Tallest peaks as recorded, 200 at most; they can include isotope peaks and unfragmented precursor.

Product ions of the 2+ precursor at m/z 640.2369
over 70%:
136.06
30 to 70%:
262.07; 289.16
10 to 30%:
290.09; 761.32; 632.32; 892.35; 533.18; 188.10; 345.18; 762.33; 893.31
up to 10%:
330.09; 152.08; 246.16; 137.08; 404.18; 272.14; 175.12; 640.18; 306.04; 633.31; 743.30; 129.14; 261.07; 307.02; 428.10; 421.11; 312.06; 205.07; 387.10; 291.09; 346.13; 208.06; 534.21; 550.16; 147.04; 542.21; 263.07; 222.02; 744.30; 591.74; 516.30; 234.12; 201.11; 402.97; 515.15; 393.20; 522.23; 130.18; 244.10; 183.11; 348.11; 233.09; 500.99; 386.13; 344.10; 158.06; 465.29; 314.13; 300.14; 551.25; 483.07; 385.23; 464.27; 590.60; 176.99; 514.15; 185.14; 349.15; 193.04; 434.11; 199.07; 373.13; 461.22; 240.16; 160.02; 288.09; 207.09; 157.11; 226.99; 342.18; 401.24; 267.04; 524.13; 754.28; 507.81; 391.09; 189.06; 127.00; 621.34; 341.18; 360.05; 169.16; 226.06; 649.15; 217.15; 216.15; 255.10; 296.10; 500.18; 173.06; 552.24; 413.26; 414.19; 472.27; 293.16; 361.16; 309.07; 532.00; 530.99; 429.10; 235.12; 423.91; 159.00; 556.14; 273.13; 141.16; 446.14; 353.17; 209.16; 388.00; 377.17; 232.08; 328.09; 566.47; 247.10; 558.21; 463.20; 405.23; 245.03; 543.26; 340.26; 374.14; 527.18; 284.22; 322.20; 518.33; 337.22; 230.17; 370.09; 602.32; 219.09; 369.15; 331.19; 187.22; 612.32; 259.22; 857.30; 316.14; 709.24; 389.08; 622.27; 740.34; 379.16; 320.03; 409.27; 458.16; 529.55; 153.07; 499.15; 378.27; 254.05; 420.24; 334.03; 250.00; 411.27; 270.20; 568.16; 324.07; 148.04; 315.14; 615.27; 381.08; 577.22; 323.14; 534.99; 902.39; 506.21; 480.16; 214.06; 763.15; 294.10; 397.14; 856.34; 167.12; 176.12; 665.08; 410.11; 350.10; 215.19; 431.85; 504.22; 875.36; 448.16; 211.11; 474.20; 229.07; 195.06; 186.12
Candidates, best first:
1. GS[+79.9663]YMEVEDNR	secure
Modifications: phosphorylation on S2; Chemical formula: C48H75N14O23PS; Theoretical neutral mass: 1278.4588 Da; Measured neutral mass: 1278.459 Da; Order not shown by the fragments: G1-Y3
Fragment ions:
136.06 → imm Y
289.16 → y2
761.32 → y6
632.32 → y5
892.35 → y7
533.18 → y4
762.33 → y6 13C
404.18 → y3
272.14 → y2-NH3
175.12 → y1
633.31 → y5 13C
743.30 → y6-H2O
421.11 → b4-H3PO4
534.21 → y4 13C
550.16 → b5-H3PO4
386.13 → y3-H2O
158.06 → y1-NH3
207.09 → b2-H2O
157.11 → y1-H2O
127.00 → b2-H3PO4
360.05 → a3
405.23 → y3 13C

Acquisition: The material is from Mus musculus. Which instrument? Orbitrap Fusion Lumos. Expect fragment mass errors of up to 0.5 m/z.